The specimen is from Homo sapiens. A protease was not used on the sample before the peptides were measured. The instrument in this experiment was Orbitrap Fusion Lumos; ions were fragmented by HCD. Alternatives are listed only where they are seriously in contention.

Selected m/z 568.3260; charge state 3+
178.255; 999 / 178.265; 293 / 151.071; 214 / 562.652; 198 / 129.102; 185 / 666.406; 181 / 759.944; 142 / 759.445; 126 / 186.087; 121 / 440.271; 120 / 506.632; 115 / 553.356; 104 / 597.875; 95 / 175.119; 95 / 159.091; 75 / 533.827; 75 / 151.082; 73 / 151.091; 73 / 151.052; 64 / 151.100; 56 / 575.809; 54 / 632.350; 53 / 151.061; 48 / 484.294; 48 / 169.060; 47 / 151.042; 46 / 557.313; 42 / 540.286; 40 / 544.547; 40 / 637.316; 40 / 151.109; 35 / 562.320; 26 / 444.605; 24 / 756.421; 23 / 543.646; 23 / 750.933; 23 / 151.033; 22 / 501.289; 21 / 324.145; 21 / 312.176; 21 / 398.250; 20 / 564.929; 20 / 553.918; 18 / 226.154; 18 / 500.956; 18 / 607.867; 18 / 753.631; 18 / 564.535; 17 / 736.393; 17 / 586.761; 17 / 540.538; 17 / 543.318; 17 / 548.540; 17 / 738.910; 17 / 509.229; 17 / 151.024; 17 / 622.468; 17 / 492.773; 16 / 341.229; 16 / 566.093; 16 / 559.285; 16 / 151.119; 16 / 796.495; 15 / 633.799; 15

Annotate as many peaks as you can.
175.119 -> y(1) | 312.176 -> y(2) | 440.271 -> y(3) | 553.356 -> y(4) | 341.229 -> y(5)^2 | 398.250 -> y(6)^2 | 484.294 -> y(8)^2 | 533.827 -> y(9)^2 | 597.875 -> y(10)^2 | 666.406 -> y(11)^2 | 444.605 -> y(11)^3 | 759.445 -> y(12)^2 | 506.632 -> y(12)^3 | 186.087 -> b(2) | 509.229 -> b(4) | 637.316 -> b(5) | 736.393 -> b(6) | 575.809 -> b(10)^2 | 632.350 -> b(11)^2 | 750.933 -> y(12)-NH3^2 | 169.060 -> b(2)-NH3 | 756.421 -> b(13)-NH3^2 | 562.320 -> precursor-H2O^3 | 562.652 -> precursor-NH3^3 | 159.091 -> imm. W | 759.944 -> y(12)^2+i

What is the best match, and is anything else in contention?
GQWHKVTANKIKHR
Confidence: near certain
Other contenders: none found